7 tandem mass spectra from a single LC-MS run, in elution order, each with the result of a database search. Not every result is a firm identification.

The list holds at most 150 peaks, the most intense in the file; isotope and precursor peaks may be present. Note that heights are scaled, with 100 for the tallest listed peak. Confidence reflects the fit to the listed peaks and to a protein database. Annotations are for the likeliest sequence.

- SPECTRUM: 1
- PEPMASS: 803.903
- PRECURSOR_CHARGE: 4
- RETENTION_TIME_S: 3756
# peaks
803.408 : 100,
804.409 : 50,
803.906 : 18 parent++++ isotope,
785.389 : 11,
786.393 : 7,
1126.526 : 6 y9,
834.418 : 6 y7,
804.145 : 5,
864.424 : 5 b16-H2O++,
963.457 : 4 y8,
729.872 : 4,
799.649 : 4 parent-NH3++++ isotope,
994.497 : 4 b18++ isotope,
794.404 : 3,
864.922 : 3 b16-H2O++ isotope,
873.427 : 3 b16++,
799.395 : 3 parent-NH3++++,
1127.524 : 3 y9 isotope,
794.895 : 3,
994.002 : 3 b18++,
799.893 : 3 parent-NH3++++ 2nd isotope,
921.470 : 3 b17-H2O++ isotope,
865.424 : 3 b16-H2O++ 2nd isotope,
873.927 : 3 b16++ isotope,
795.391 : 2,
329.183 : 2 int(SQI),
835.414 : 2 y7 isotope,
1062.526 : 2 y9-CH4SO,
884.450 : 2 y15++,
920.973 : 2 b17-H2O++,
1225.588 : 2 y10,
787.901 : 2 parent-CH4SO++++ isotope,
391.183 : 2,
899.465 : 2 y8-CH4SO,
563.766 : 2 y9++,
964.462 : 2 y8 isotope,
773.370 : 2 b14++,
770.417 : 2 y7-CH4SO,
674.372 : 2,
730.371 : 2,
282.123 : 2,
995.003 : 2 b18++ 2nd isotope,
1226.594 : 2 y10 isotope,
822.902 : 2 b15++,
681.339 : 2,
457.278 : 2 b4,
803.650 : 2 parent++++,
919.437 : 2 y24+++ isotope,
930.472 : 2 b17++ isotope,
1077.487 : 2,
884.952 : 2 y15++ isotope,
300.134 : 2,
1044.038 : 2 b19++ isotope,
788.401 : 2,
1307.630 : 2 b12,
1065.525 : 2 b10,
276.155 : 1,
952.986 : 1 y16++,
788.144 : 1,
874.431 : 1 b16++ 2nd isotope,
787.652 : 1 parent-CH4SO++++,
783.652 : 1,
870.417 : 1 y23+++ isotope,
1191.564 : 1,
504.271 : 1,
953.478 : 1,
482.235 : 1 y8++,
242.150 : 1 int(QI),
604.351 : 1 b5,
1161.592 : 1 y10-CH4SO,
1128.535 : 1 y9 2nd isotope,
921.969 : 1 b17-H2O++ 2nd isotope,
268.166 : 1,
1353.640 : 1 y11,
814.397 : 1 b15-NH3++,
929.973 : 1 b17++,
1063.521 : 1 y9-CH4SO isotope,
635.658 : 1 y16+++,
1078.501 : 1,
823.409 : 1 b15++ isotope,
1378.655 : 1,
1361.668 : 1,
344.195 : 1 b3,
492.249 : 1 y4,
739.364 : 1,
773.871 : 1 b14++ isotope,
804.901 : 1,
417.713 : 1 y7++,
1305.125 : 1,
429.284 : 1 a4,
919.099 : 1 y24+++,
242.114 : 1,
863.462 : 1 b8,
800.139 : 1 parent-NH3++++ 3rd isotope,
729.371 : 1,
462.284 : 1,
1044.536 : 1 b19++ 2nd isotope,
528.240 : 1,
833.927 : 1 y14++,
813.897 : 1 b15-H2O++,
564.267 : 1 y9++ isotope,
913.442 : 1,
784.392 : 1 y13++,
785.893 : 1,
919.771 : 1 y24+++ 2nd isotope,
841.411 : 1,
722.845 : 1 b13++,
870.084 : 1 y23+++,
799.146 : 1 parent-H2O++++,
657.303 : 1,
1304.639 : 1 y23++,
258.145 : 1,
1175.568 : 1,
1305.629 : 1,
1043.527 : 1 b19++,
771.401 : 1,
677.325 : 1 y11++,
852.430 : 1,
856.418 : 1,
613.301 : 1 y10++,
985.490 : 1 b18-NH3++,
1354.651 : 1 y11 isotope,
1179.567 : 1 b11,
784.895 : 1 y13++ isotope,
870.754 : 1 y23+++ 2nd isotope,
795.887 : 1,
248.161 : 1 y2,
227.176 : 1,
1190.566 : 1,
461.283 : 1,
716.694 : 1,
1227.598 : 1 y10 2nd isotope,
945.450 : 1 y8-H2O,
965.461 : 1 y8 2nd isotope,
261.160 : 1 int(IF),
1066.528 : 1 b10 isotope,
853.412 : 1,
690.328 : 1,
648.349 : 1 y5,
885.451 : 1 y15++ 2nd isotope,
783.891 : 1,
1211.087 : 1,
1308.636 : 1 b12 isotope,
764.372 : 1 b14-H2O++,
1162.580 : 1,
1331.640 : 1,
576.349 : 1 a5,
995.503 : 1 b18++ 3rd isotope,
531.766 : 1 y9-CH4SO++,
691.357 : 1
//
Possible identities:
#1 KSQIFSTASDNQHTVTIQVYEGERPM(ox)TK at M+1: 0.95
#2 KSQIFSTASDNQHTVTIQVYEGERP(ox)MTK at M+1: 0.05
The doubt is over which residue is modified.
Mods: oxidation on M26 | Precursor neutral mass: 3211.583 Da (M+1 peak)

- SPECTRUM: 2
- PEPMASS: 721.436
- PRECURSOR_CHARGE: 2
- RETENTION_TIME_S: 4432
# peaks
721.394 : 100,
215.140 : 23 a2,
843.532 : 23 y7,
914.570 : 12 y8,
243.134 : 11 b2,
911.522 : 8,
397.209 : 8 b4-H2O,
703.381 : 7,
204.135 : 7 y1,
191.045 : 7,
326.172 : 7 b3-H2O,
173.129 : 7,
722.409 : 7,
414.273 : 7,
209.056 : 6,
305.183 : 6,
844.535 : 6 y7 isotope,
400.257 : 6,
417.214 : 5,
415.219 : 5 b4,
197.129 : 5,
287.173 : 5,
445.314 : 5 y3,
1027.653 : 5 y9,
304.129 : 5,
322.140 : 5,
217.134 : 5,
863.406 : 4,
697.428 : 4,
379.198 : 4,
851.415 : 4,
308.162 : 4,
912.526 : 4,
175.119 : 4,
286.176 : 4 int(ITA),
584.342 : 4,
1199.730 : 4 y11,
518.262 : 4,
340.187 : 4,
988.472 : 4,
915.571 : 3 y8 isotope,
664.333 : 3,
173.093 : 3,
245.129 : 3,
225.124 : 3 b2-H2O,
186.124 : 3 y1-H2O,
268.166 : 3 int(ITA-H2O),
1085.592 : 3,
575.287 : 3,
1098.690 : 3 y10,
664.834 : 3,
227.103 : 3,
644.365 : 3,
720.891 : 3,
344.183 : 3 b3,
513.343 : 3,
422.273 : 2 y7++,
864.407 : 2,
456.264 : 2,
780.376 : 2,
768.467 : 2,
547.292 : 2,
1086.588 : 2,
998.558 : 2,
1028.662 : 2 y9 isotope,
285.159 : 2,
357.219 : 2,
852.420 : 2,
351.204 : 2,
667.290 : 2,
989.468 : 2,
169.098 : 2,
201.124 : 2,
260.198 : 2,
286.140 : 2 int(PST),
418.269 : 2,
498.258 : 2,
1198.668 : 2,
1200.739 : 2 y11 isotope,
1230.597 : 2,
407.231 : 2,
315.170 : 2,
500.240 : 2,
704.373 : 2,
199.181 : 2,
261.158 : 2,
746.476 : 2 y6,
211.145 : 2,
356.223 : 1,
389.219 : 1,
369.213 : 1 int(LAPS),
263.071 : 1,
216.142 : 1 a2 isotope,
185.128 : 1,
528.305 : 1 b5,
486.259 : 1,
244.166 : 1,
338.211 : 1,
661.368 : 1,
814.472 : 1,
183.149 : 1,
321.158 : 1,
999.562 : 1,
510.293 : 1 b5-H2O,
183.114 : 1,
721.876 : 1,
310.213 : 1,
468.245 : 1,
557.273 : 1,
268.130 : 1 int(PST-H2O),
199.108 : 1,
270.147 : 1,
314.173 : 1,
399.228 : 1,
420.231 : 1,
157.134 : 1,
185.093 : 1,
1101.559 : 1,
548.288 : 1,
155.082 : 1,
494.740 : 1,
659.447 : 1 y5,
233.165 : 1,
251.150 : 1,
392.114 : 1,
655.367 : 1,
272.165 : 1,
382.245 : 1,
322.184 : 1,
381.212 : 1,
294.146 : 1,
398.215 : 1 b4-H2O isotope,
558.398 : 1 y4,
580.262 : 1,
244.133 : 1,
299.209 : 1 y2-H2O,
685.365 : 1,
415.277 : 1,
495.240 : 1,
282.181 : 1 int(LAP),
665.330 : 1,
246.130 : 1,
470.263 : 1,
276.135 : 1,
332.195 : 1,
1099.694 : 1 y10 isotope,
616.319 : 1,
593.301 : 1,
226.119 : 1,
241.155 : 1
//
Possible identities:
#1 EITALAPSTIKIK(cam): 0.65
#2 EITALAPSTIK(cam)IK: 0.10
The doubt is over which residue is modified.
Precursor neutral mass: 1440.857 Da

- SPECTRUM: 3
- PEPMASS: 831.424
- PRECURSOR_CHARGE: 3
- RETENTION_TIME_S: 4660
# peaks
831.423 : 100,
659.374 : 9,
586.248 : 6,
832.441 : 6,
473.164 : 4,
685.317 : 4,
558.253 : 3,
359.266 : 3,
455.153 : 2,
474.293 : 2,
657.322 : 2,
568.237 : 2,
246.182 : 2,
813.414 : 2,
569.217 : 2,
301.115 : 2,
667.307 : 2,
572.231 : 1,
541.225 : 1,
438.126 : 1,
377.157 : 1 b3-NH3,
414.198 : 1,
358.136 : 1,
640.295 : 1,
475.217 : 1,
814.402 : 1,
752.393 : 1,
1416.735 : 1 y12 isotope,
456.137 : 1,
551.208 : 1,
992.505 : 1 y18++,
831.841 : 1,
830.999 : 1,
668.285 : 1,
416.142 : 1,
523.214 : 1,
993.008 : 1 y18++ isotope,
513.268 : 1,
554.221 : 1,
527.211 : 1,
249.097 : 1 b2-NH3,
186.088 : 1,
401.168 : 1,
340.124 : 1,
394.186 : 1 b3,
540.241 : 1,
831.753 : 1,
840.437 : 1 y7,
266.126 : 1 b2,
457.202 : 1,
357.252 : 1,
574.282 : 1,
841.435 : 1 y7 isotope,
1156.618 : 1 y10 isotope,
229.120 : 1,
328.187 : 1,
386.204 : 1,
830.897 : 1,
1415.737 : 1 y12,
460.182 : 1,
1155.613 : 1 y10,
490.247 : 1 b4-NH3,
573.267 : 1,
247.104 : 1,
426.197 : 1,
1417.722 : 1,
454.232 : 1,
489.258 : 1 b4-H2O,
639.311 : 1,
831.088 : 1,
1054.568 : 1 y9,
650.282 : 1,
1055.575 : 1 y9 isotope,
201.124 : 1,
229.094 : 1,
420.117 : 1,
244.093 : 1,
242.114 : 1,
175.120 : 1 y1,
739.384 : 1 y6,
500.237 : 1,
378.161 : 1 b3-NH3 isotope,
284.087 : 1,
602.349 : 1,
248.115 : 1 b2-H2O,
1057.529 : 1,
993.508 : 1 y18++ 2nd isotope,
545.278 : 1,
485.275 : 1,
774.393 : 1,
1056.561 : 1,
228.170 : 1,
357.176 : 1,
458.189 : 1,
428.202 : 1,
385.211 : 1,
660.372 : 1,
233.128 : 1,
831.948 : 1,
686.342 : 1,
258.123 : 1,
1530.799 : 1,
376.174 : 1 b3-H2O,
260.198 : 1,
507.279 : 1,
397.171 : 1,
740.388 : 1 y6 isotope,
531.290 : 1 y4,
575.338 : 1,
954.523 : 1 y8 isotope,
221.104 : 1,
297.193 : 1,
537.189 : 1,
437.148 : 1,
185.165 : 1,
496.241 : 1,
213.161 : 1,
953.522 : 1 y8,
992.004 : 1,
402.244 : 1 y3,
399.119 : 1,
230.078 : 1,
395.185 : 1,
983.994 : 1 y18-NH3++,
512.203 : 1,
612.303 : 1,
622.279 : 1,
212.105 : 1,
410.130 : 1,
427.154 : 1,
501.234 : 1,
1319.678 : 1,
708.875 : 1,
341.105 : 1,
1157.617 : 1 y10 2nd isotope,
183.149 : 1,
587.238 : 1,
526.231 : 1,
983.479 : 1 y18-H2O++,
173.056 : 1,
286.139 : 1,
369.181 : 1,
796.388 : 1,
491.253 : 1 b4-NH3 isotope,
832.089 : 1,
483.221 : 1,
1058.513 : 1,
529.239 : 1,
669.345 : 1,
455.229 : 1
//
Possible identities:
#1 QHQIPGGLEN(deam)PYTTLTAHELNR at M+2: 0.55
#2 QHQIPGGLENPYTTLTAHELNR at M+3: 0.35
The extra dalton could be deamidation or an isotope peak.
Precursor neutral mass: 2491.250 Da (M+2 peak)

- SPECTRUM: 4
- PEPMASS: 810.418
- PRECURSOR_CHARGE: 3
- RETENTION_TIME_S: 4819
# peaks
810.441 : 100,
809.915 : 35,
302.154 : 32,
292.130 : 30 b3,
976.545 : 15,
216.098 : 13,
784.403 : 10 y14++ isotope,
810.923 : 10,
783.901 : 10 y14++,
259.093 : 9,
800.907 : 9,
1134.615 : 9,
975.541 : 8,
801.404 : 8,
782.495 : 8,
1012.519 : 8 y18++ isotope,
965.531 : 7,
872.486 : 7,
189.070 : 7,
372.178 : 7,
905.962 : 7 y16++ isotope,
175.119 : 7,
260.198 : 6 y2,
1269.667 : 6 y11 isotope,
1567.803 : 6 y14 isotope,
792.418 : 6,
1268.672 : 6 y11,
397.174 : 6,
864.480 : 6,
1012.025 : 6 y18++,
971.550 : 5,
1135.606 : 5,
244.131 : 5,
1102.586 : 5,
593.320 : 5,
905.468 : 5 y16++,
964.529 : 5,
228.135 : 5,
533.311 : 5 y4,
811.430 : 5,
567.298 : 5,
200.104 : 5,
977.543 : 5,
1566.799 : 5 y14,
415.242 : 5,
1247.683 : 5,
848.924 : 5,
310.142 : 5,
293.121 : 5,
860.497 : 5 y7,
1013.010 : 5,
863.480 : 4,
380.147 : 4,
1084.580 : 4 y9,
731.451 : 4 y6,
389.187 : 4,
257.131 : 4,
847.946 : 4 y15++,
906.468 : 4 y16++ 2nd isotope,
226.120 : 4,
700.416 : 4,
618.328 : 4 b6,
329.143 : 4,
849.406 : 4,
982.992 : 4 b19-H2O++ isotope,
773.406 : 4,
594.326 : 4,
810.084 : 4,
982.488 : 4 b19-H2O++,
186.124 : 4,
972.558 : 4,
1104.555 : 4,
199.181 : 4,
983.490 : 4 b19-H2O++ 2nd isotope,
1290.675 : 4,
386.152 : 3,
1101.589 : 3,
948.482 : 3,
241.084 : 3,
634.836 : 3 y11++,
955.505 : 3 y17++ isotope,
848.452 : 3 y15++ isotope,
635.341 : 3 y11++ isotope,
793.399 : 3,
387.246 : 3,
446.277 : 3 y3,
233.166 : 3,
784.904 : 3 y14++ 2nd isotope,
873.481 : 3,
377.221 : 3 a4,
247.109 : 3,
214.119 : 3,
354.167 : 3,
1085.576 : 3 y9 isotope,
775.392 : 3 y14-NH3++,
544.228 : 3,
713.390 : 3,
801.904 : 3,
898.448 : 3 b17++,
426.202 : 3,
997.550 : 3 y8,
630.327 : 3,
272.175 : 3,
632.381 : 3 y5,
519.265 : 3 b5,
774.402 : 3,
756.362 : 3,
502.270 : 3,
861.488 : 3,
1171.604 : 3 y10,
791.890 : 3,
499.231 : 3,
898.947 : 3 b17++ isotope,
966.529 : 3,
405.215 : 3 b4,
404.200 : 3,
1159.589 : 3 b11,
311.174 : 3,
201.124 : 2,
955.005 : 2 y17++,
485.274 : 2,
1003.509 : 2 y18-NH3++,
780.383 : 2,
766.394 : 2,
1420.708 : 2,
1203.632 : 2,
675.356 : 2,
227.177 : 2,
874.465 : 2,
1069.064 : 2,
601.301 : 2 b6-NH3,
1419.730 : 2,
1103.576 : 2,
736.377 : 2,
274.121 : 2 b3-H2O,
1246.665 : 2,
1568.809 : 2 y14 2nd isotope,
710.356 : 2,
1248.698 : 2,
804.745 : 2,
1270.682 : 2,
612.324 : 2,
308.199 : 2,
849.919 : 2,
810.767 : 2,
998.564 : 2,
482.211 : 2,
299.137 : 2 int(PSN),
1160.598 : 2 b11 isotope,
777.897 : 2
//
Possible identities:
#1 SGFINVDKPSNPSSHEVVSWIK at M+2: 0.99
Mods: none | Precursor neutral mass: 2428.232 Da (M+2 peak)

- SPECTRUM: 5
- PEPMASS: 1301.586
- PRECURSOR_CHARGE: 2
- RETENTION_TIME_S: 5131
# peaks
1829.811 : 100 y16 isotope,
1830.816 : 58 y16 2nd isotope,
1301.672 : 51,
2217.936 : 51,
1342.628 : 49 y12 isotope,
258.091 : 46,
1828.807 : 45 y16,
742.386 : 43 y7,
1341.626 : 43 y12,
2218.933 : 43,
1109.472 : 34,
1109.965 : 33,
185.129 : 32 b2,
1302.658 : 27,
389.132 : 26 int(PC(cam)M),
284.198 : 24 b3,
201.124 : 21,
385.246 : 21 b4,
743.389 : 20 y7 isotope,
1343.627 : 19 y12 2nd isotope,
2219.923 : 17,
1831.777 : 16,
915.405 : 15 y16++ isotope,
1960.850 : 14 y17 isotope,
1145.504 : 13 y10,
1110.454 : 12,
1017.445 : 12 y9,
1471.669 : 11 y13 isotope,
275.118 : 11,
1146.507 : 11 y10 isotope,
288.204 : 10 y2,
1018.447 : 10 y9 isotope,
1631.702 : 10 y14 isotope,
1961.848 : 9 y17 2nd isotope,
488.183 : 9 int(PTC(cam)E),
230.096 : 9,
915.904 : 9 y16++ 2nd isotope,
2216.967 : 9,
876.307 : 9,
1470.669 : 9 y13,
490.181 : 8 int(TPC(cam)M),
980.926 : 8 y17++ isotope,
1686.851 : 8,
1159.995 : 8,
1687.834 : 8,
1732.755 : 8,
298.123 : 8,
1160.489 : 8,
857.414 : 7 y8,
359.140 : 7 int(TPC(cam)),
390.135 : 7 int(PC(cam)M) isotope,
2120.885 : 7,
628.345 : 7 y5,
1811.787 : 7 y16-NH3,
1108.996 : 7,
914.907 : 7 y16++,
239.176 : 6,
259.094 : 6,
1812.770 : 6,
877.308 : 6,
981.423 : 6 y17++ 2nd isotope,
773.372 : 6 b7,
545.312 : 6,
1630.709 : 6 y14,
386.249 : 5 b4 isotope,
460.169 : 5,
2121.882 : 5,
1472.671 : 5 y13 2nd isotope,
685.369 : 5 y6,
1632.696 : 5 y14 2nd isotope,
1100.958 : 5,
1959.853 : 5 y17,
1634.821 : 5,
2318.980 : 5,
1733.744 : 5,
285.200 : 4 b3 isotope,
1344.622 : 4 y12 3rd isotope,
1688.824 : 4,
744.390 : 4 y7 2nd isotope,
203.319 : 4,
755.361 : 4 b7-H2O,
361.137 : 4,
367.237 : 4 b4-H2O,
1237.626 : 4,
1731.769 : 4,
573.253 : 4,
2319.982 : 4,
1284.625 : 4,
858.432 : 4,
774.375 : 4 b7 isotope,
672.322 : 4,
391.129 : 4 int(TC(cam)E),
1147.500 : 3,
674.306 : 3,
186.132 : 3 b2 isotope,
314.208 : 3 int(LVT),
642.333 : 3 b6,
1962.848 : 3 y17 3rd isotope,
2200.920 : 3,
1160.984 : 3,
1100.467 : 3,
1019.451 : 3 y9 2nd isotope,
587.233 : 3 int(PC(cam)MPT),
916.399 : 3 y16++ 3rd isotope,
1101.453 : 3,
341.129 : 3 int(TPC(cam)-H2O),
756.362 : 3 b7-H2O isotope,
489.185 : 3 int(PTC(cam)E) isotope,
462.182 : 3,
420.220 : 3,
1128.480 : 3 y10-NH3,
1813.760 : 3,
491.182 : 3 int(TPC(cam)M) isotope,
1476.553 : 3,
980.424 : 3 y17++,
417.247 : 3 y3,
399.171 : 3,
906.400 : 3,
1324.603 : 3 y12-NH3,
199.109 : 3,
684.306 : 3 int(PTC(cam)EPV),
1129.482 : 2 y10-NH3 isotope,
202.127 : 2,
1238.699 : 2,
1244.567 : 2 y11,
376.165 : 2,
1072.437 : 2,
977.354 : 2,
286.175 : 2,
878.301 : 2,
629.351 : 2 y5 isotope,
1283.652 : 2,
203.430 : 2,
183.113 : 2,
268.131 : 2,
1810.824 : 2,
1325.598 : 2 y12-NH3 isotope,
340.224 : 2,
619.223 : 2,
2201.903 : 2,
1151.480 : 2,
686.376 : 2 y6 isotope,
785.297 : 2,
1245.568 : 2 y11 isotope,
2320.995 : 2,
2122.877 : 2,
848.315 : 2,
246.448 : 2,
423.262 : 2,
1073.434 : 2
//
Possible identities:
#1 ALVTPC(cam)MPTC(cam)EPVQC(cam)DGGPNELR at M+1: 0.99
Mods: carbamidomethylation on C6, carbamidomethylation on C10 and carbamidomethylation on C15 | Precursor neutral mass: 2601.157 Da (M+1 peak)

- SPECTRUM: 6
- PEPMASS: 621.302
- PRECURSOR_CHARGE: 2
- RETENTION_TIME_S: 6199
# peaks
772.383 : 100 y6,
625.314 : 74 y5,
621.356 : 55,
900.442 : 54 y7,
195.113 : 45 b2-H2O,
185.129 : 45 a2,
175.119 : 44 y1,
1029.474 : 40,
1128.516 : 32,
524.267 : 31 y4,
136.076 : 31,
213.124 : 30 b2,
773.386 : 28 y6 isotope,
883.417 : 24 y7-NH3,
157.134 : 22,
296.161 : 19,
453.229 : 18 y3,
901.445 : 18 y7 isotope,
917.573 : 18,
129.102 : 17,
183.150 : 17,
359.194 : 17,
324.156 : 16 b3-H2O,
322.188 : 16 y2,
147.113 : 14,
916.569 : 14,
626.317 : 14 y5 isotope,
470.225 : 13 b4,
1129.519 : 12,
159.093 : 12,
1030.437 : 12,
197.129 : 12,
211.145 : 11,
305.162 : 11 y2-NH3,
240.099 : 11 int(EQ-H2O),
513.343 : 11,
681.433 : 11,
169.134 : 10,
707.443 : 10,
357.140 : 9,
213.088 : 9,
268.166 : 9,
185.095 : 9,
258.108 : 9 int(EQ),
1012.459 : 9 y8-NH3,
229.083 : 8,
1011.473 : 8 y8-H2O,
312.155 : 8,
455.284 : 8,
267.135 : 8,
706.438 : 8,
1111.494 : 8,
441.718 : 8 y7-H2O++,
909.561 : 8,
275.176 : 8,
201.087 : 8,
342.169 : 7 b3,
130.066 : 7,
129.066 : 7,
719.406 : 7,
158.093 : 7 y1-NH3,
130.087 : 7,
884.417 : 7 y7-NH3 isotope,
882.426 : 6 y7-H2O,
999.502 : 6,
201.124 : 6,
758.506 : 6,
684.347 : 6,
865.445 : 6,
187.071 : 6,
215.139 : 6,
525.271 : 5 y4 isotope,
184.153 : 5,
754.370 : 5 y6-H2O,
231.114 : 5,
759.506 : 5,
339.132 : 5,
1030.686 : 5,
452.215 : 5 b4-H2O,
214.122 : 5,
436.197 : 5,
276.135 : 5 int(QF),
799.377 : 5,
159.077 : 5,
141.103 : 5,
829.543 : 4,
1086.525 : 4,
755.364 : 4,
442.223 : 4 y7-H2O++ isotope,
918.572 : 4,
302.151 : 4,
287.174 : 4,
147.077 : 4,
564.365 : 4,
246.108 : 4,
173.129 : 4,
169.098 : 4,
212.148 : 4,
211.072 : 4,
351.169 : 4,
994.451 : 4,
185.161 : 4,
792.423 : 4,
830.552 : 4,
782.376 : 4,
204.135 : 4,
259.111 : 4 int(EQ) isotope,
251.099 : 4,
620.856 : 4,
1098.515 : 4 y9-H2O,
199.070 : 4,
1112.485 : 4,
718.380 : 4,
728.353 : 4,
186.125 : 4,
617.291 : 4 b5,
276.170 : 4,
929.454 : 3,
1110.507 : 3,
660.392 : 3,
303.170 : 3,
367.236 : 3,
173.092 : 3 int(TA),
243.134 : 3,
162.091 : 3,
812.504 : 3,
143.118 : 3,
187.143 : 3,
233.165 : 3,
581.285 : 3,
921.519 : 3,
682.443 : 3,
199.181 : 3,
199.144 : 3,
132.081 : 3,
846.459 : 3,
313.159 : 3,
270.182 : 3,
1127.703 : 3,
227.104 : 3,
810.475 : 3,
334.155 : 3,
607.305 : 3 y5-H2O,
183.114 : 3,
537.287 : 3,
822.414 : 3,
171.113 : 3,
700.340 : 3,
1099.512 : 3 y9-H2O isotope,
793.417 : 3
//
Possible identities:
#1 (+26)-VSEQFTAMFR: 0.85
Mods: an acetaldehyde adduct on the N-terminus | Precursor neutral mass: 1240.589 Da

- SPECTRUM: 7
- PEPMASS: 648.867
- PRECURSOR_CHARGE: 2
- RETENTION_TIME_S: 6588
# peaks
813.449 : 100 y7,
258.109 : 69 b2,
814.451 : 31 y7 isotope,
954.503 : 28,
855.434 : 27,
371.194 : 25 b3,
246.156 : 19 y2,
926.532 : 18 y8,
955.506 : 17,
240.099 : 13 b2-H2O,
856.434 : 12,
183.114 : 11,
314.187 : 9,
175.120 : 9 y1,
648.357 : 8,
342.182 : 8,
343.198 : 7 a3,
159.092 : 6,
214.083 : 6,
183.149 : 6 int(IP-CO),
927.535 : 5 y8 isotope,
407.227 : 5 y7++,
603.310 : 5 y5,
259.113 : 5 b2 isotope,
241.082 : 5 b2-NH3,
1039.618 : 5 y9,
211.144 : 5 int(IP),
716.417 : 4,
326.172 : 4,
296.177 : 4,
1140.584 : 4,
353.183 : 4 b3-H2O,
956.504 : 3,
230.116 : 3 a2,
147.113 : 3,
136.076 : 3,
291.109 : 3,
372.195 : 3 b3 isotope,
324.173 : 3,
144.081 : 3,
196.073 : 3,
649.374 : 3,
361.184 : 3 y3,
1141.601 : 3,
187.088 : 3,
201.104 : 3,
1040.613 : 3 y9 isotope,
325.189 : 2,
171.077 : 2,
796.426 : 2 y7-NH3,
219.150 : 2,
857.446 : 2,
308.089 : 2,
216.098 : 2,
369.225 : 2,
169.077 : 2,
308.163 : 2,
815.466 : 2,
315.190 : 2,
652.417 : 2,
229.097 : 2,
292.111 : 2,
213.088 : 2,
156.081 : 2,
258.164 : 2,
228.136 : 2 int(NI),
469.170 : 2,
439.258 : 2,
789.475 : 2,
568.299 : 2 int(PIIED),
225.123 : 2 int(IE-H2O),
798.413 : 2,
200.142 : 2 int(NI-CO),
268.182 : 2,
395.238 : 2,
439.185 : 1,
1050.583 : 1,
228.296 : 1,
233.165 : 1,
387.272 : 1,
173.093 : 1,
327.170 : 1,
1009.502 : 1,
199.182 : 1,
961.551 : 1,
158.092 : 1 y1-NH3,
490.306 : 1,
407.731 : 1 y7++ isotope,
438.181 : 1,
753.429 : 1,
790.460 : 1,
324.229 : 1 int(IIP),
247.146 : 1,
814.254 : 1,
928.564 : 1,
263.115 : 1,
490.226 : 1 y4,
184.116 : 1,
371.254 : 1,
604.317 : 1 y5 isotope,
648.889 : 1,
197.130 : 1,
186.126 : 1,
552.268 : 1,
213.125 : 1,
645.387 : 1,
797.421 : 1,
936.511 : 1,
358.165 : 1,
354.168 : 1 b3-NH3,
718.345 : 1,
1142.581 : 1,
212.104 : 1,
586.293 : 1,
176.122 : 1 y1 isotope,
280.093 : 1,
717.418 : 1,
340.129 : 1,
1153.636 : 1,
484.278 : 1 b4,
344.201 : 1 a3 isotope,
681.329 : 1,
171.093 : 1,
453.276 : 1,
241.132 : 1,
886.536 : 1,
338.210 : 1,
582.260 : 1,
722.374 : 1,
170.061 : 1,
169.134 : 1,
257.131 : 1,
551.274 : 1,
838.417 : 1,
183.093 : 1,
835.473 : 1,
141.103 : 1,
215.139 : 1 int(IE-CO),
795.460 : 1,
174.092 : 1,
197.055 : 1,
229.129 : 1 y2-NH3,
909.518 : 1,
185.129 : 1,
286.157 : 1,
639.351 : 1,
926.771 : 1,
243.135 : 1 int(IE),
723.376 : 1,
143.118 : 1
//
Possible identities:
#1 (ac)-TNIIPIIEDAR: 0.85
Mods: acetylation on the N-terminus | Precursor neutral mass: 1295.719 Da

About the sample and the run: Sample source (organism): Bombyx mori. Developmental time course of the silkworm Bombyx mori covering egg, larval, pupal and adult stages, profiled by paired proteomics and 3' RNA-seq from the same whole-animal samples. Five pooled replicates per timepoint were measured by label-free single-shot proteomics to characterise stage-specific protein dynamics and compare them with transcripts and with Drosophila melanogaster. Proteins were cut into peptides with trypsin. The peptide ions were fragmented by HCD; the mass spectrometer was Orbitrap Exploris 480.